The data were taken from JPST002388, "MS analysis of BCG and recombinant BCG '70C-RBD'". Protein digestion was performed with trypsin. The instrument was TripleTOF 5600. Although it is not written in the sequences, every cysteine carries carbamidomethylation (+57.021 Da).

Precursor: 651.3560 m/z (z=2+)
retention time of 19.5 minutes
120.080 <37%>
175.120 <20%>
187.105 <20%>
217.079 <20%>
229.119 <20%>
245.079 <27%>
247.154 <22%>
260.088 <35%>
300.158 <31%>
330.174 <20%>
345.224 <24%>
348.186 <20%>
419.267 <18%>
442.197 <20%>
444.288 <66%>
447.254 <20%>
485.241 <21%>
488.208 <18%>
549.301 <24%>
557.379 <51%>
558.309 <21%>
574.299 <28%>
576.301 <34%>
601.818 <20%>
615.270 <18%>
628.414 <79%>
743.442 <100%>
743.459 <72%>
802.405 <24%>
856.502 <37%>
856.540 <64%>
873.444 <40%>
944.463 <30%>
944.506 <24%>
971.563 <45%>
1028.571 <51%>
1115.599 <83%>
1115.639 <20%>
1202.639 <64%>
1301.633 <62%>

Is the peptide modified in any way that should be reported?
None.

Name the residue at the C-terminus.
R, that is, arginine.

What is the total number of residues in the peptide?
13 residues.

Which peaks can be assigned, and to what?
{"175.120": "y1+", "187.105": "b2+", "229.119": "internal DL", "260.088": "internal SGD", "300.158": "internal LDA", "345.224": "y3+", "444.288": "y4+", "549.301": "y11-H2O++", "557.379": "y5+", "558.309": "y11++", "601.818": "y12++", "628.414": "y6+", "743.442": "y7+", "856.540": "y8+", "971.563": "y9+", "1028.571": "y10+", "1115.599": "y11+", "1202.639": "y12+"}

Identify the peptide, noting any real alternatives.
VSSGDLDAIVVAR (confidence 99%)

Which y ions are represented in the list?
y1, y3, y4, y5, y6, y7, y8, y9, y10, y11 and y12.

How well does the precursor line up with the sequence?
The calculated m/z comes out at 651.3566, for an error of -0.9 ppm.

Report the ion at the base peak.
At m/z 743.442 the ion is y7+, which denotes the last 7 residues (DAIVVAR), charge 1+.

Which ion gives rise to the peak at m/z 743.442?
The peak at m/z 743.442 belongs to y7+, i.e. the last 7 residues (DAIVVAR), charge 1+.